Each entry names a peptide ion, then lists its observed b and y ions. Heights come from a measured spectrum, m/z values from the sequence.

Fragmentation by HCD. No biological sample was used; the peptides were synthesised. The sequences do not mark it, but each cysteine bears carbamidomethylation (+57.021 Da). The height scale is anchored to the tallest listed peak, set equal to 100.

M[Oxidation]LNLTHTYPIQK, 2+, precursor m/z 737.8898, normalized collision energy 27
147.113 30 y1
261.127 41 b2
275.171 44 y2
375.170 27 b3
388.255 7 y3
443.743 2 y7++
485.308 100 y4
488.254 20 b4
494.267 5 y8++
495.739 7 b8++
544.266 16 b9++
550.809 2 y9++
589.301 10 b5
600.808 7 b10++
607.830 39 y10++
648.372 25 y5
664.372 8 y11++
664.837 9 b11++
726.360 14 b6
749.419 32 y6
827.408 20 b7
886.478 51 y7
987.526 61 y8
990.471 67 b8
1087.524 5 b9
1100.610 24 y9
1200.608 56 b10
1214.653 36 y10
1327.737 2 y11
1328.667 24 b11

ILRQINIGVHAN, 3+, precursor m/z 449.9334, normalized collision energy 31
133.061 15 y1
204.098 9 y2
227.175 14 b2
249.127 1 y5++
256.171 12 b4++
305.669 5 y6++
312.713 5 b5++
341.157 68 y3
369.735 21 b6++
383.277 15 b3
426.277 3 b7++
440.225 14 y4
454.787 1 b8++
497.247 100 y5
511.335 53 b4
561.312 35 y10++
572.851 2 b10++
610.331 41 y6
617.854 50 y11++
624.419 30 b5
724.374 16 y7
738.462 77 b6
837.458 1 y8
851.546 1 b7
908.568 2 b8
1007.636 3 b9

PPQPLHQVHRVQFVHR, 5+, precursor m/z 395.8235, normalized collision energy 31
156.593 10 y2++
175.119 94 y1
195.113 9 b2
312.178 60 y2
323.171 39 b3
335.687 4 b6++
360.205 6 y8+++
399.716 6 b7++
411.246 17 y3
420.224 32 b4
430.579 9 b11+++
471.275 22 y7++
473.265 20 b12+++
481.601 68 y11+++
519.295 15 y12+++
522.288 4 b13+++
539.805 66 y8++
551.646 28 y13+++
558.315 18 y4
589.339 78 y9++
594.333 8 y14+++
645.365 25 b11++
653.368 100 y10++
670.367 6 b6
686.373 13 y5
709.394 12 b12++
721.897 54 y11++
778.439 22 y12++
785.442 9 y6

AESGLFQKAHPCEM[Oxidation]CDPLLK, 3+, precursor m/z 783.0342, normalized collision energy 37
147.113 40 y1
201.087 60 b2
260.197 55 y2
288.119 5 b3
345.140 10 b4
373.281 7 y3
431.227 3 b8++
458.225 9 b5
470.334 100 y4
585.361 3 y5
605.293 3 b6
639.780 6 y10++
728.338 2 b13++
745.391 4 y6
801.856 2 b14++
861.446 2 b8
892.427 3 y7
932.484 7 b9
939.384 4 b16++
945.439 3 y15++
1021.469 3 y8
1069.542 7 b10
1278.553 8 y10
1415.612 2 y11

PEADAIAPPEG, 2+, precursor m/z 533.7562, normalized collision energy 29
205.082 1 y2
227.103 10 b2
298.140 12 b3
302.135 28 y3
399.187 100 y4
413.167 18 b4
470.225 10 y5
484.204 20 b5
597.288 14 b6
668.325 33 b7
765.378 4 b8

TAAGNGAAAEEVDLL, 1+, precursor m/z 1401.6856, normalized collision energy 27
543.252 21 b7
614.289 39 b8
685.326 42 b9
814.369 59 b10
859.441 15 y8
943.412 93 b11
1042.480 80 b12
1157.507 100 b13
1158.564 17 y12
1229.601 22 y13
1270.591 60 b14

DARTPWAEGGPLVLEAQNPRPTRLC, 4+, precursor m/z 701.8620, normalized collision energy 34
179.048 20 y1
187.071 2 b2
222.614 1 b4++
271.140 2 b5++
292.133 2 y2
343.172 4 b3
364.180 4 b6++
399.698 7 b7++
444.220 7 b4
448.234 1 y3
450.248 4 y7++
464.220 4 b8++
485.589 1 y12+++
492.730 3 b9++
507.269 4 y8++
521.241 10 b10++
549.281 1 y4
569.767 7 b11++
571.298 5 y9++
588.658 9 y15+++
606.817 30 y10++
626.309 3 b12++
646.334 4 y5
671.338 45 y11++
675.844 2 b13++
693.365 1 y19+++
720.371 1 b20+++
727.352 10 b6
727.880 100 y12++
732.386 1 b14++
755.392 1 y20+++
777.414 61 y13++
798.389 12 b7
833.956 16 y14++
882.483 24 y15++
910.994 5 y16++
927.432 7 b8
939.504 12 y17++
984.453 5 b9
1004.026 4 y18++
1039.544 2 y19++
1041.475 20 b10
1251.612 1 b12

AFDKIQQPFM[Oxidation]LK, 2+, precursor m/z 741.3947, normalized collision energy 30
147.113 16 y1
219.113 21 b2
260.197 19 y2
334.140 22 b3
407.232 20 y3
416.222 4 b7++
462.235 25 b4
464.748 4 b8++
554.301 6 y4
574.828 24 y9++
575.319 68 b5
611.800 1 b10++
632.342 28 y10++
651.353 100 y5
668.342 1 b11++
703.377 23 b6
705.876 9 y11++
779.412 12 y6
831.436 30 b7
907.471 46 y7
1020.555 45 y8
1075.557 6 b9
1148.650 6 y9
1222.593 4 b10
1263.677 10 y10
1335.677 2 b11

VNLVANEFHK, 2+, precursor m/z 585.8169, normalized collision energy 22
147.113 15 y1
214.119 97 b2
284.172 8 y2
327.203 89 b3
373.185 1 y6++
422.719 1 y7++
426.271 28 b4
431.240 7 y3
479.261 48 y8++
497.308 6 b5
512.764 1 b9++
536.283 50 y9++
560.283 6 y4
611.351 2 b6
674.326 25 y5
740.394 3 b7
745.363 100 y6
844.431 75 y7
887.462 2 b8
957.515 43 y8
1024.521 11 b9
1071.558 3 y9

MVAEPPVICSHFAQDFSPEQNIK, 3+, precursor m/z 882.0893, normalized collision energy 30
147.113 16 y1
231.116 98 b2
302.153 74 b3
374.240 9 y3
431.196 17 b4
502.298 18 y4
728.394 67 y6
815.426 29 y7
960.949 7 y16++
962.494 27 y8
1010.483 8 y17++
1059.010 17 y18++
1077.521 9 y9
1107.536 100 y19++
1276.617 11 y11
1423.685 5 y12